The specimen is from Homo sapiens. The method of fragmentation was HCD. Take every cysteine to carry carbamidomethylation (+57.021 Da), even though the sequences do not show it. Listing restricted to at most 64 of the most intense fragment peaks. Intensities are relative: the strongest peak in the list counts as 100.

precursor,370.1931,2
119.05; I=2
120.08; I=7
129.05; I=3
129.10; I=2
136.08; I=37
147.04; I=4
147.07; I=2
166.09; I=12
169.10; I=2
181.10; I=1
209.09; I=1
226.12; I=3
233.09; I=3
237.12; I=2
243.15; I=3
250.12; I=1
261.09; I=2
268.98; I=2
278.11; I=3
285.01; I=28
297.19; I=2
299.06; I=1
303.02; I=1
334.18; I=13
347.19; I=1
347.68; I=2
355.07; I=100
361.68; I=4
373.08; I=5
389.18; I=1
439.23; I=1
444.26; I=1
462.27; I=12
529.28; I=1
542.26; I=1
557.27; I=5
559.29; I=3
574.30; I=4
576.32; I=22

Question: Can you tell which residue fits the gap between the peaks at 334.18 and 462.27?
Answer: A difference of 128.09 is observed; it matches lysine (K), residue mass 128.09.

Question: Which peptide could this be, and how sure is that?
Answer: YNKPAF (0.99)

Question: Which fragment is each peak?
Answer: Y immonium 136.08, y5 576.32, y3 334.18, y1 166.09, y4 462.27, F immonium 120.08, b5-NH3 557.27, parent-NH3++ 361.68, b5 574.30, b2 278.11, y5-NH3 559.29, internal NK 243.15, internal PA 169.10, b2-NH3 261.09, y2 237.12, internal KPA 297.19, b3-NH3 389.18, a2 250.12, y4-H2O 444.26

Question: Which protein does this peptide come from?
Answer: Ubiquitin-conjugating enzyme E2 T (UBE2T, Q9NPD8), residues 134 to 139.

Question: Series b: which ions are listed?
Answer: b2 and b5.

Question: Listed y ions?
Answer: y1, y2, y3, y4 and y5.